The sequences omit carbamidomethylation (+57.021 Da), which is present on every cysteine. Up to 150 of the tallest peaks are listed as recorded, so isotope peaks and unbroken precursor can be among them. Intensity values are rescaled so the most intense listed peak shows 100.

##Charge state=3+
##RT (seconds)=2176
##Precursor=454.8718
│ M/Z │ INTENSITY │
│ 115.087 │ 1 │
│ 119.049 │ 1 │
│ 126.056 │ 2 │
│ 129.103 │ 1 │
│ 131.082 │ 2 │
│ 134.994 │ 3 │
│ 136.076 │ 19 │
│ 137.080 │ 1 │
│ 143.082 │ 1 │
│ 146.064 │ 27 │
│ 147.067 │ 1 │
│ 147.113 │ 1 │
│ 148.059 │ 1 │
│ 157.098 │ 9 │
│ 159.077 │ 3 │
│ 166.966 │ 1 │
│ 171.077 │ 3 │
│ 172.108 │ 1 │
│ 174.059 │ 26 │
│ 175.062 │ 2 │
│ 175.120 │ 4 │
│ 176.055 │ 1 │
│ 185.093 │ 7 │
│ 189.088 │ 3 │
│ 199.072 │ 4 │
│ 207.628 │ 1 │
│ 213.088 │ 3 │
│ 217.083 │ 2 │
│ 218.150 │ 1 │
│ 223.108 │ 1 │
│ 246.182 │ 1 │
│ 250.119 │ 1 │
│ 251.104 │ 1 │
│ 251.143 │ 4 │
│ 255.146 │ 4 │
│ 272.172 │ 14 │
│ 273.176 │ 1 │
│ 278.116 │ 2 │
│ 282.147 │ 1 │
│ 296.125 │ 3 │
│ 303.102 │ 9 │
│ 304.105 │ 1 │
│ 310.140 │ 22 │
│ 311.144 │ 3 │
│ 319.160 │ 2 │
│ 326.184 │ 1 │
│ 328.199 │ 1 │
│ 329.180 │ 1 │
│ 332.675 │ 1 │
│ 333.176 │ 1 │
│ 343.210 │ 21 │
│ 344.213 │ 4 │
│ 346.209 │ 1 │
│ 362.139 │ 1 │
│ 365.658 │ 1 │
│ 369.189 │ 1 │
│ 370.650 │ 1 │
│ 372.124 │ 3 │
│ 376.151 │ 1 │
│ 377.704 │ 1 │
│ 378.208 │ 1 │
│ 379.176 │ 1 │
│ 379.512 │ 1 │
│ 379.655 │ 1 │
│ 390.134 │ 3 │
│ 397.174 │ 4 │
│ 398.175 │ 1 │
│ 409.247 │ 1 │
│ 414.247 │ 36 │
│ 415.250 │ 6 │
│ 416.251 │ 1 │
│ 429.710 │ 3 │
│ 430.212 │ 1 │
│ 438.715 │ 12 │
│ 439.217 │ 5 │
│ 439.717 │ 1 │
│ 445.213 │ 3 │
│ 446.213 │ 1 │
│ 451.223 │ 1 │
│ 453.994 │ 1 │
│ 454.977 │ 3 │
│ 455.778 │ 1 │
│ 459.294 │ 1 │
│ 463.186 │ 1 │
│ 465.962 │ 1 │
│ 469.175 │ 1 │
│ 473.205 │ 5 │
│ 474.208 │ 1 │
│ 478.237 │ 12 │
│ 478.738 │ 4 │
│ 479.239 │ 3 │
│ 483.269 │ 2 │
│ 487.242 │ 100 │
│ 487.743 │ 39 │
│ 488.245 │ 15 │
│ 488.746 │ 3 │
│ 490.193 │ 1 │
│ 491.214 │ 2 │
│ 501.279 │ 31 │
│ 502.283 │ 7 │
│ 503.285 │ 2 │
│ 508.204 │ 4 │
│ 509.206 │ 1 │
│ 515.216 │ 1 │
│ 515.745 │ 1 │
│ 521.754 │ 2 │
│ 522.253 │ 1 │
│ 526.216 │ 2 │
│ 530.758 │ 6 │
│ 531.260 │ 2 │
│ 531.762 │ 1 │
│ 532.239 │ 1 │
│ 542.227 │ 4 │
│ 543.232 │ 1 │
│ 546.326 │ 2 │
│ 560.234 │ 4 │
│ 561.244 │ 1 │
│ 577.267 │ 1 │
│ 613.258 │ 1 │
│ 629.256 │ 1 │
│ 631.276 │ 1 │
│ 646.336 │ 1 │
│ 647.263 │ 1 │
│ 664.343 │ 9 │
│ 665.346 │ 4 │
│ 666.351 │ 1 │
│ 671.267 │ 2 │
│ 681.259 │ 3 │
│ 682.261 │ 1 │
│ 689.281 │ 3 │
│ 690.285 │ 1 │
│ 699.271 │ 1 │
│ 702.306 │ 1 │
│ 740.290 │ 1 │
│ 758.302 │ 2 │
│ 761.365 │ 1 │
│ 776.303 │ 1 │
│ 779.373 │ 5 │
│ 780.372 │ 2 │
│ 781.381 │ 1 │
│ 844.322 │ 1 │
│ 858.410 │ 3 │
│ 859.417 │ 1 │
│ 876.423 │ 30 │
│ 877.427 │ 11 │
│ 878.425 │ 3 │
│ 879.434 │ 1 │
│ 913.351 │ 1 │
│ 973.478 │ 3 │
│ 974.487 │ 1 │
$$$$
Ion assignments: 175.120 (y1 +R); 272.172 (y2 +P); 343.210 (y3 +A); 172.108 (y3 2+); 414.247 (y4 +A); 207.628 (y4 2+); 501.279 (y5 +S); 251.143 (y5 2+); 664.343 (y6 +Y); 332.675 (y6 2+); 779.373 (y7 +D); 876.423 (y8 +P); 438.715 (y8 2+); 973.478 (y9 +P); 487.242 (y9 2+); 530.758 (y10 2+ +S); 174.059 (b1 +[+42.0106]-M); 303.102 (b2 +E); 390.134 (b3 +S); 699.271 (b6 +PPD); 255.146 (y2-NH3); 326.184 (y3-NH3); 483.269 (y5-H2O); 646.336 (y6-H2O); 761.365 (y7-H2O); 858.410 (y8-H2O); 429.710 (y8-H2O 2+); 478.237 (y9-H2O 2+); 521.754 (y10-H2O 2+); 372.124 (b3-H2O); 469.175 (b4-H2O); 681.259 (b6-H2O); 844.322 (b7-H2O); 146.064 (a1); 362.139 (a3); 115.087 (int. AA-CO); 131.082 (int. SA-CO); 143.082 (int. AA); 157.098 (int. SP-CO); 159.077 (int. SA); 185.093 (int. SP); 189.088 (int. ES-CO); 199.072 (int. ES-H2O); 213.088 (int. PD); 217.083 (int. ES); 223.108 (int. YS-CO); 251.104 (int. YS); 282.147 (int. SPP); 310.140 (int. PPD); 376.151 (int. PDY); 397.174 (int. SPPD); 463.186 (int. PDYS); 473.205 (int. PPDY); 560.234 (int. PPDYS); 631.276 (int. PPDYSA); 136.076 (imm. Y); 137.080 (imm. Y M+1); 147.067 (a1 M+1); 175.062 (b1 M+1); 273.176 (y2 M+1); 304.105 (b2 M+1); 311.144 (int. PPD M+1); 333.176 (y6 2+ M+1); 344.213 (y3 M+1); 398.175 (int. SPPD M+1); 415.250 (y4 M+1); 416.251 (y4 M+2); 430.212 (y8-H2O 2+ M+1); 439.217 (y8 2+ M+1); 439.717 (y8 2+ M+2); 474.208 (int. PPDY M+1); 478.738 (y9-H2O 2+ M+1); 479.239 (y9-H2O 2+ M+2); 487.743 (y9 2+ M+1); 488.245 (y9 2+ M+2); 488.746 (y9 2+ M+3); 502.283 (y5 M+1); 503.285 (y5 M+2); 522.253 (y10-H2O 2+ M+1); 531.260 (y10 2+ M+1); 531.762 (y10 2+ M+2); 665.346 (y6 M+1); 666.351 (y6 M+2); 682.261 (b6-H2O M+1); 780.372 (y7 M+1); 781.381 (y7 M+2); 859.417 (y8-H2O M+1); 877.427 (y8 M+1); 878.425 (y8 M+2); 879.434 (y8 M+3); 974.487 (y9 M+1)
Sequences that fit:
1) [+42.0106]-MESPPDYSAAPR | secure, 99%
Molecular formula: C58H87N15O21S; Error: +1.0 ppm; Backbone bonds with an ion: 11 of 11; Protein's organism: Homo sapiens; Observed mass: 1361.594 Da; Residues the ladder does not order: none

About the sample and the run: Origin (species): Homo sapiens. Fragmentation was carried out by HCD.